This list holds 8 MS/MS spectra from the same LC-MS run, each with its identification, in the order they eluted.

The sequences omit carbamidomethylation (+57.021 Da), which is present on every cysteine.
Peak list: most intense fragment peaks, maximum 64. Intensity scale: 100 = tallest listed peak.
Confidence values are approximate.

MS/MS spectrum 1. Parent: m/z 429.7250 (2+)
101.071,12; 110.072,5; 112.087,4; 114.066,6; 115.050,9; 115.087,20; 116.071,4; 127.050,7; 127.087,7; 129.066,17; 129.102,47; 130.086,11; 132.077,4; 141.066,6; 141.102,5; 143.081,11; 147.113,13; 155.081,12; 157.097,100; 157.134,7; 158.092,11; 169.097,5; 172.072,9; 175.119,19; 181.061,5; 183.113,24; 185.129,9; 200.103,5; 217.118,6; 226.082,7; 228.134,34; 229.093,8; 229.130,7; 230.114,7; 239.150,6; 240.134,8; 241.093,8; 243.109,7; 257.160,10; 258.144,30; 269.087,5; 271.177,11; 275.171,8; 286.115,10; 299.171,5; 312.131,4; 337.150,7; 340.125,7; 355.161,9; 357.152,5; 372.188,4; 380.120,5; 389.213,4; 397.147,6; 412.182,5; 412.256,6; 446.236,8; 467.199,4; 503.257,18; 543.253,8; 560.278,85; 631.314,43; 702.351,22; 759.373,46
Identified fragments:
y1 +K	147.113
y2 +Q	275.171
y3 +N	389.213
y4 +G	446.236
y5 +G	503.257
y6 +G	560.278
y7 +A	631.314
y8 +A	702.351
y9 +G	759.373
b2 +VG	157.097
b3 +A	228.134
b4 +A	299.171
y1-NH3	130.086
y2-H2O	257.160
y2-NH3	258.144
y3-NH3	372.188
y6-NH3	543.253
a2	129.102
a4	271.177
internal GG	115.050
internal AA-CO	115.087
internal GA	129.066
internal AA	143.081
internal GN	172.072
internal GAA	200.103
internal GGN	229.093
internal NQ	243.109
internal GGGN	286.115
internal GGNQ	357.152
imm(Q)	101.071
Sequence: VGAAGGGNQK - firm, 99%
Mods: none
Precursor mass error: -0.1 ppm
Species: Brugia malayi

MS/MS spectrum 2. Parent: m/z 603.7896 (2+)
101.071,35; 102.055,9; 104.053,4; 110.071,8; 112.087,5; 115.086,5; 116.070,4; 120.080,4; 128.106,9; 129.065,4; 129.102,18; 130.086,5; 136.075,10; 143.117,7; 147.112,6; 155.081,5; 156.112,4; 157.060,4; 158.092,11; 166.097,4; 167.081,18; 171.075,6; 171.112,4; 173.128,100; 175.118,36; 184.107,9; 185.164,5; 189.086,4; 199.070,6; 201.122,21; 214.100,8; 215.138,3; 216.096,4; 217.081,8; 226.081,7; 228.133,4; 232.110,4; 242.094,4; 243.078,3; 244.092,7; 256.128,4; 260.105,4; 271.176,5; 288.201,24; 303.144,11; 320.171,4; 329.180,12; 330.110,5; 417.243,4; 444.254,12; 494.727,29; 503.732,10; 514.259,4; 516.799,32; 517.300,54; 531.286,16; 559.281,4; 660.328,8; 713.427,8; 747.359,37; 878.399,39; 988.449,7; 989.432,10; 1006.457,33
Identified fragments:
y1 +R	175.118
y2 +I	288.201
y3 +E	417.243
y4 +N	531.286
y5 +E	660.328
y6 +S	747.359
y7 +M	878.399
y8 +Q	1006.457
y8 2+	503.732
b2 +TV	201.122
b3 +Q	329.180
y1-NH3	158.092
y2-NH3	271.176
y4-NH3	514.259
y8-H2O	988.449
y8-NH3	989.432
y8-H2O 2+	494.727
a2	173.128
internal SE-CO	189.086
internal SE-H2O	199.070
internal EN-CO	216.096
internal SE	217.081
internal EN-H2O	226.081
internal VQ	228.133
internal QM-CO	232.110
internal EN	244.092
internal QM	260.105
imm(Q)	101.071
imm(E)	102.055
imm(M)	104.053
imm(R-NH3)	112.087
Sequence: TVQMSENEIR - good, 90%
Mods: none
Precursor mass error: -5.3 ppm
Species: Brugia malayi

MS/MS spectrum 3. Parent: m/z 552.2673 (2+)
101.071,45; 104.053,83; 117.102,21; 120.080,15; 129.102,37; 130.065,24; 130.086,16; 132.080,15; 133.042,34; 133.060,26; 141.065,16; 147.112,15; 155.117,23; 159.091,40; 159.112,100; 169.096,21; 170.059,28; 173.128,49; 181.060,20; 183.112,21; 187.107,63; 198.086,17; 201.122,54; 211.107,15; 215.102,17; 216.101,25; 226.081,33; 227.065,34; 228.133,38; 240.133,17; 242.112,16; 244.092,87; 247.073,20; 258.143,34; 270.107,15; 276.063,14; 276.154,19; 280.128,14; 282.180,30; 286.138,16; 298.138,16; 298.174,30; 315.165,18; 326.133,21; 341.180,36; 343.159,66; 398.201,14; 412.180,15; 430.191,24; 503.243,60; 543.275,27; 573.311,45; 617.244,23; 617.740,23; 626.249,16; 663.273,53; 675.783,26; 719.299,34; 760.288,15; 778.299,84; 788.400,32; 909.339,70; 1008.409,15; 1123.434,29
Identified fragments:
y5	573.311
y7 +TN	788.400
imm(F)	120.080
imm(W)	159.091
Sequence: WETNPPFGR - good, 90%
Mods: none
Precursor mass error: +0.4 ppm
Species: Brugia malayi

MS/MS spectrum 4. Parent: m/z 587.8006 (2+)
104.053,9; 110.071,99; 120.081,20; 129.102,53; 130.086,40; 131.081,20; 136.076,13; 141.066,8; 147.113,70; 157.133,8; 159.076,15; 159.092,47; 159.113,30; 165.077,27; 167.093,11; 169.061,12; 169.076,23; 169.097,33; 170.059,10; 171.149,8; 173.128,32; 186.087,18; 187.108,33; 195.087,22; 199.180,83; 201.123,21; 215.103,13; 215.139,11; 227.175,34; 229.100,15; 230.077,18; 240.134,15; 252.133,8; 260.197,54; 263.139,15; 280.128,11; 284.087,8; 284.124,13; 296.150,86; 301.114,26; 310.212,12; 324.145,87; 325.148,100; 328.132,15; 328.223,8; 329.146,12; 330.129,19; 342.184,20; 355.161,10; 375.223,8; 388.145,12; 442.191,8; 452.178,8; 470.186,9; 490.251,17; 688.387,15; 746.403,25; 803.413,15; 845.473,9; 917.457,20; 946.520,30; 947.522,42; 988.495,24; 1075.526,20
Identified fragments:
y1 +K	147.113
y2 +I	260.197
y3 +D	375.223
y4 +D	490.251
y6 +VV	688.387
y7 +D	803.413
y8 +N	917.457
y9 +A	988.495
y10 +S	1075.526
b2 +VS	187.108
y1-H2O	129.102
y1-NH3	130.086
b2-H2O	169.097
b3-H2O	240.134
b4-NH3	355.161
b5-NH3	470.186
a2	159.113
internal AND	301.114
internal NDV	329.146
internal VDD	330.129
internal SAND	388.145
Sequence: VSANDVVDDIK - firm, 99%
Mods: none
Precursor mass error: -0.9 ppm
Species: Brugia malayi
Probable co-eluting peptide: IITVGQDSVLK [z=2] - b2 227.175, b3 328.223, y7 746.403, y8 845.473, y9 946.520

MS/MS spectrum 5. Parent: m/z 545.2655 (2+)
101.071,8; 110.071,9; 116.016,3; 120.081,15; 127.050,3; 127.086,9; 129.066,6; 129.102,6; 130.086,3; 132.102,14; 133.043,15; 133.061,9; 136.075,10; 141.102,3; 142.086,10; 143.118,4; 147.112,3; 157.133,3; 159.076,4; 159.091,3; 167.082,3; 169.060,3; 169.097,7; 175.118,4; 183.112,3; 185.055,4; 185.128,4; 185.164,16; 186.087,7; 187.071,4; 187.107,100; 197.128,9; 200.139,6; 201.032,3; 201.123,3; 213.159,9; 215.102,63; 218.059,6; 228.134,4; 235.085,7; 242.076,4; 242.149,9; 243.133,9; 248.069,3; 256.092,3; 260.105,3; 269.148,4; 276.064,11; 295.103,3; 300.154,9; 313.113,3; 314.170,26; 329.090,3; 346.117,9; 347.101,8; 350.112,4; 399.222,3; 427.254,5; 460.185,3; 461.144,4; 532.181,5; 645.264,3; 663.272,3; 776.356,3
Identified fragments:
y1 +L	132.102
y6	663.272
y7 +I	776.356
b2 +DV	215.102
b3 +V	314.170
b4 +I	427.254
y2-H2O	242.149
y2-NH3	243.133
y3-NH3	300.154
y4-NH3	460.185
y6-H2O	645.264
a2	187.107
internal IA-CO	157.133
internal AD-CO	159.076
internal IA	185.128
internal VI-CO	185.164
internal GQ	186.087
internal AD	187.071
internal VI	213.159
internal CG	218.059
internal DC-CO	248.069
internal DC	276.064
internal CGQ	346.117
internal ADC	347.101
internal VIAD	399.222
internal DCGQ	461.144
imm(Q)	101.071
imm(C(cam))	133.043
Sequence: DVVIADCGQL - good, 90%
Mods: only the fixed ones
Precursor mass error: -0.7 ppm
Species: Brugia malayi

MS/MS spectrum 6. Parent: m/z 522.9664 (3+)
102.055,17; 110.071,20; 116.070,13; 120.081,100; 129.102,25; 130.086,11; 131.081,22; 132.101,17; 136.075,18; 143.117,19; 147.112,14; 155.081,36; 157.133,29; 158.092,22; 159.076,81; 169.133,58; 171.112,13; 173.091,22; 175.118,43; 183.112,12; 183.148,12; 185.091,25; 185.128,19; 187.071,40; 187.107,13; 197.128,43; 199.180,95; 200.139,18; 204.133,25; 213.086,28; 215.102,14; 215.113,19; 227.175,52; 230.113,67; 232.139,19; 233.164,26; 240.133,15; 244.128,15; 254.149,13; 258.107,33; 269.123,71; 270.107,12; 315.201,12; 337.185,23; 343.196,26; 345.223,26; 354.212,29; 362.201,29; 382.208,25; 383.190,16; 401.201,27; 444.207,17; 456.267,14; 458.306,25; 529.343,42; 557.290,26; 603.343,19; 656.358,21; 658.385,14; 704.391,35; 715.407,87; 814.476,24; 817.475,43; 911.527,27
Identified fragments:
y1 +R	175.118
y2 +G	232.139
y3 +L	345.223
y4 +L	458.306
y5 +A	529.343
y6 +E	658.385
y7 +G	715.407
y8 +V	814.476
y9 +P	911.527
y9 2+	456.267
b2 +TG	159.076
b3 +A	230.113
b4 +I	343.196
b6 +VD	557.290
b7 +V	656.358
y1-NH3	158.092
y2-NH3	215.113
a2	131.081
a4	315.201
internal PVG	254.149
internal GEA	258.107
internal PVGE	383.190
imm(E)	102.055
Sequence: TGAIVDVPVGEALLGR - firm, 99%
Mods: none
Precursor mass error: -0.2 ppm
Species: Brugia malayi
Probable co-eluting peptide: LLLTAAVSAGK [z=2] - y1 147.112, y2 204.133, b2 227.175, y4 362.201, y7 603.343, y8 704.391, y9 817.475

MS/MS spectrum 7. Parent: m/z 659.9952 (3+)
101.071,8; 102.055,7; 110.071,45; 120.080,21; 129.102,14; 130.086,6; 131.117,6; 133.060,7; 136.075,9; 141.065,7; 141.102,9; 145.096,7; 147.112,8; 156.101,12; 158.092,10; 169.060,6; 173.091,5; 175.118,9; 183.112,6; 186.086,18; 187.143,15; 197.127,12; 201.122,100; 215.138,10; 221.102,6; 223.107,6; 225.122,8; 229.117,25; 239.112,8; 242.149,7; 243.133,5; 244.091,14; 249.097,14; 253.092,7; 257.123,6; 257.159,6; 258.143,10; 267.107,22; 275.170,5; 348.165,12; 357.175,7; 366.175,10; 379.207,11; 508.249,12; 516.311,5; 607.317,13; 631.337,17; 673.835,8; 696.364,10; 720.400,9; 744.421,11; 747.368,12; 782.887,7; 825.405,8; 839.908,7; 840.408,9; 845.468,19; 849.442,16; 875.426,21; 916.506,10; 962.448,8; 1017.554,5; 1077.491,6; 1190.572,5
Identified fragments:
y1 +R	175.118
y6	696.364
y7 +E	825.405
y9 +DH	1077.491
y10 +L	1190.572
y12 2+ +GV	673.835
y13 2+ +F	747.368
y14 2+ +A	782.887
y15 2+ +N	839.908
y16 2+ +A	875.426
b2 +DI	229.117
y1-NH3	158.092
a2	201.122
internal ANA	257.123
internal GIS	258.143
internal LDH	366.175
imm(E)	102.055
imm(H)	110.071
imm(F)	120.080
imm(Y)	136.075
y15 2+ M+1	840.408
Sequence: DIANAFGVLDHETGISYR - firm, 99%
Mods: none
Precursor mass error: +2.3 ppm
Probable co-eluting peptide: LQHEVIELTATIDQLQK [z=3] - y1 147.112, b2 242.149, y2 275.170, b3 379.207, b4 508.249, y4 516.311, b5 607.317, y5 631.337, b6 720.400, y6 744.421, y7 845.468, b7 849.442, y8 916.506, y9 1017.554

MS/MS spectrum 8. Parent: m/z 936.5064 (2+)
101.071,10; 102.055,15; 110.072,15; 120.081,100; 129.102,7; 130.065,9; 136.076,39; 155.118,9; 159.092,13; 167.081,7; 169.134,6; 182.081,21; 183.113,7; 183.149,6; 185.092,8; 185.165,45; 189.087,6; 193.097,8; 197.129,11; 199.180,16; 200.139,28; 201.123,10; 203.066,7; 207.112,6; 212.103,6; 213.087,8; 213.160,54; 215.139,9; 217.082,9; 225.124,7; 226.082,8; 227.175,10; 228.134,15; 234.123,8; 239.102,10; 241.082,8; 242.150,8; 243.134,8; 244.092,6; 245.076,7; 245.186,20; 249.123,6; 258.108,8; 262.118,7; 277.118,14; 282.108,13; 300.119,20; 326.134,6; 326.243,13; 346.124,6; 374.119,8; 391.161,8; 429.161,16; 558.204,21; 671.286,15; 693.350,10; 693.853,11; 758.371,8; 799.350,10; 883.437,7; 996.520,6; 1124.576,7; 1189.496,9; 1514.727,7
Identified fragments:
y2 +II	245.186
b2 +IV	213.160
b3 +L	326.243
b8	883.437
b9 +L	996.520
b10 +Q	1124.576
b13 +NFE	1514.727
y2-H2O	227.175
a2	185.165
internal PSD-H2O	282.108
internal PSD	300.119
internal DEE	374.119
internal NFE	391.161
internal PSDE	429.161
internal PSDEE	558.204
internal PSDEEL	671.286
imm(Q)	101.071
imm(E)	102.055
imm(F)	120.081
Sequence: IVLPSDEELQNFEIII - good, 90%
Mods: none
Precursor mass error: +2.9 ppm
Species: Brugia malayi

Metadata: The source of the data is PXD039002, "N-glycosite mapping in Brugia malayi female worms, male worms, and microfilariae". The sample was taken from Brugia malayi. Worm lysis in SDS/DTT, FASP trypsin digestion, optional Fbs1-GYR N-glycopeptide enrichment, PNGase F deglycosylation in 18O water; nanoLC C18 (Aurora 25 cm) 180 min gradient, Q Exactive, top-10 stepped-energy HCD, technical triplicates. Recorded for this sample: material: microfilariae; time: microfilariae; treatment: PNGase F deglycosylation in 18O water; extract: total tryptic peptides (no enrichment). Cleavage enzyme: trypsin. Fragmentation by HCD; spectra measured on Q Exactive.